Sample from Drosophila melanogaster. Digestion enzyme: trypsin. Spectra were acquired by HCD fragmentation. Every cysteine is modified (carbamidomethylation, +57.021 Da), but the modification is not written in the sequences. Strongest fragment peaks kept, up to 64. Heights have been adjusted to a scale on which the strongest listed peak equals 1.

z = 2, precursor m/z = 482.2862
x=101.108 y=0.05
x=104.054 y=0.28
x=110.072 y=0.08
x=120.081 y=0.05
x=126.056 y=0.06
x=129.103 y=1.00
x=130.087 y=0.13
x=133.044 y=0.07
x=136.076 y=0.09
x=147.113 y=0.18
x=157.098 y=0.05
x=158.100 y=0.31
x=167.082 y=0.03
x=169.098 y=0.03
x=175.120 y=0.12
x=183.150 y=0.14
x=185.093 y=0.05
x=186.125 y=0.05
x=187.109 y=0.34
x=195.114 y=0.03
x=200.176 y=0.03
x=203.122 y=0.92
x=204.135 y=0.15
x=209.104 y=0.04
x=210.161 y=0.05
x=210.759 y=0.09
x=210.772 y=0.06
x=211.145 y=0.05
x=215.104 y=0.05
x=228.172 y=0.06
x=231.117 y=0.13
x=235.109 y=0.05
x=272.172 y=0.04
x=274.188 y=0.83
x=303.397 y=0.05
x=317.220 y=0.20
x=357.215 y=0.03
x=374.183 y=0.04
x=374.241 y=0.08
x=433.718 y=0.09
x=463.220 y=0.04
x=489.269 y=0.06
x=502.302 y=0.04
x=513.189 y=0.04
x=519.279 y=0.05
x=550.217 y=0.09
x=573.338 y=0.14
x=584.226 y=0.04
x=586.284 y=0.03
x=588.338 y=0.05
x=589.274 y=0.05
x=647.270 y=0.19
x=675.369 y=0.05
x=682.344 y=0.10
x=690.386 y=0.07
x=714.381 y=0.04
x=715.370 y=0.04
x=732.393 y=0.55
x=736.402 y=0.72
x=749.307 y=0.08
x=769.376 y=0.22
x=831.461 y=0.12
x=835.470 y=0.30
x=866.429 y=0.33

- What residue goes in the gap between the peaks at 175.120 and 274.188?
  A difference of 99.068 is observed; it matches valine (V), residue mass 99.068.

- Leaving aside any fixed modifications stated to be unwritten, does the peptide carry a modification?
  None to report.

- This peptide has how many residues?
  It contains 8 residues.

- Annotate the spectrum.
    274.19 y(2)
  736.40 y(6)
  835.47 y(7)
  573.34 y(5)
  175.12 y(1)
  136.08 immonium Y
  690.39 b(6)
  228.17 b(2)
  211.15 b(2)-NH3
  101.11 a(1)
  210.16 b(2)-H2O
  502.30 y(4)
  463.22 YAID internal
  200.18 a(2)

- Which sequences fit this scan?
  KVYAIDVR (prob. 99%)
Probable second peptide in the scan: MVGSVDNLK (2+), giving y(1) 147.11, b(2) 231.12, y(3) 374.24, y(4) 489.27, y(5) 588.34, y(6) 675.37, y(7) 732.39, y(8) 831.46